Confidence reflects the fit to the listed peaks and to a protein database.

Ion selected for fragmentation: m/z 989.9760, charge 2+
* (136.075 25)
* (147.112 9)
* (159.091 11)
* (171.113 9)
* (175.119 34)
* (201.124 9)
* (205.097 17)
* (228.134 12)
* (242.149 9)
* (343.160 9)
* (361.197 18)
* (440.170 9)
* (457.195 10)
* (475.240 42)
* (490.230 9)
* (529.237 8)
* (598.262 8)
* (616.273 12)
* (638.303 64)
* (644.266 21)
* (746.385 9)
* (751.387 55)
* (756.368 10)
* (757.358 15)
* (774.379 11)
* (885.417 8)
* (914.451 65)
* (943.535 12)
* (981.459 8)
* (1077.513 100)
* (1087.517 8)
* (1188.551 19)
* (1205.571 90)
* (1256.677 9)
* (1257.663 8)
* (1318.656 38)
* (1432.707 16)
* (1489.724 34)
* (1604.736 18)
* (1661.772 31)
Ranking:
* FGIGDGNLQYYLYNWR (high, 99%)
Modifications: none
Elemental formula: C94H127N23O25
Calculated mass: 1977.9373 Da
Error: +0.1 ppm
Share of listed intensity explained: 90%
Cleavages seen: 14 of 15
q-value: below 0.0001
From protein: Glycylpeptide N-tetradecanoyltransferase (A0A7M7QFJ6)
Protein positions: 464-479
Protein's organism: Nasonia vitripennis
Measured neutral mass: 1977.937 Da
Order not fixed by the main ion series: F1-G2
Peak assignments: imm(Y) at 136.075 | imm(W) at 159.091 | internal GI at 171.113 | y1 at 175.119 | b2 at 205.097 | internal NL at 228.134 | internal LQ at 242.149 | internal GIGD at 343.160 | y2 at 361.197 | y3 at 475.240 | b5 at 490.230 | b6-H2O at 529.237 | y4 at 638.303 | b7-NH3 at 644.266 | a8 at 746.385 | y5 at 751.387 | b8-H2O at 756.368 | b8-NH3 at 757.358 | b8 at 774.379 | b9-NH3 at 885.417 | y6 at 914.451 | precursor-NH3++ at 981.459 | y7 at 1077.513 | y8-NH3 at 1188.551 | y8 at 1205.571 | y9 at 1318.656 | y10 at 1432.707 | y11 at 1489.724 | y12 at 1604.736 | y13 at 1661.772

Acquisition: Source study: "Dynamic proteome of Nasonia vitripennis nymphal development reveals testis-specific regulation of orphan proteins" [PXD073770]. Sample species: Nasonia vitripennis. The protease here was trypsin. Analysis was carried out on Q Exactive HF.